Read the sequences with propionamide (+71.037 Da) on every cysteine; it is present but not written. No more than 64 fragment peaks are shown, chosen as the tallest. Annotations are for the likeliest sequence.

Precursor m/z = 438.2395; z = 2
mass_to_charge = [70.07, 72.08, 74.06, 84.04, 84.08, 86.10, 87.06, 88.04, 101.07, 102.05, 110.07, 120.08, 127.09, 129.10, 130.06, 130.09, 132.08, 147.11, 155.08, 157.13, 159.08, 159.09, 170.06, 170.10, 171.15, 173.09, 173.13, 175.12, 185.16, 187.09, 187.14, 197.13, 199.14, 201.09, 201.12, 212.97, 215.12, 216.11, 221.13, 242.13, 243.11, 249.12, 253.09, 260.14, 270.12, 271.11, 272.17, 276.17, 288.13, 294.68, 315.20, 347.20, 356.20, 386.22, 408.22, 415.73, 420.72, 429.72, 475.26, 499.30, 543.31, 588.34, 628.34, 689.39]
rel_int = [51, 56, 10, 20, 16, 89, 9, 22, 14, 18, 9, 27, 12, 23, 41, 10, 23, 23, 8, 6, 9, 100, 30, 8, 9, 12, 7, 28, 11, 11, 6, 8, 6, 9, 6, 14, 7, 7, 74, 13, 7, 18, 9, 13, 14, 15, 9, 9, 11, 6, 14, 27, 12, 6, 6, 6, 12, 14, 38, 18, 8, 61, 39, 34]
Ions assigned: 175.12 = y1 | 276.17 = y2 | 347.20 = y3 | 475.26 = y4 | 588.34 = y5 | 294.68 = y5(2+) | 689.39 = y6 | 288.13 = b2 | 270.12 = b2-H2O | 260.14 = a2 | 429.72 = precursor-NH3(2+) | 74.06 = T immonium | 84.04 = Q-NH3 immonium | 86.10 = L/I immonium | 101.07 = Q immonium | 159.09 = W immonium
Proposed peptide: WTLQATR (confidence 99%)
Chemical formula: C39H62N12O11
Cleavages seen: 6 of 6
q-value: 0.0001
Measured neutral mass: 874.464 Da

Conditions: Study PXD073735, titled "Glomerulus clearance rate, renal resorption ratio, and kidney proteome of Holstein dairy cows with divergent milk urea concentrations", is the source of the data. This sample is of Bos taurus origin. Recorded for this sample: strain: German Holstein; material: kidney cortex and medulla; medium: total mixed ration, 15% crude protein. enzyme=trypsin. Mass spectrometer: Q Exactive HF.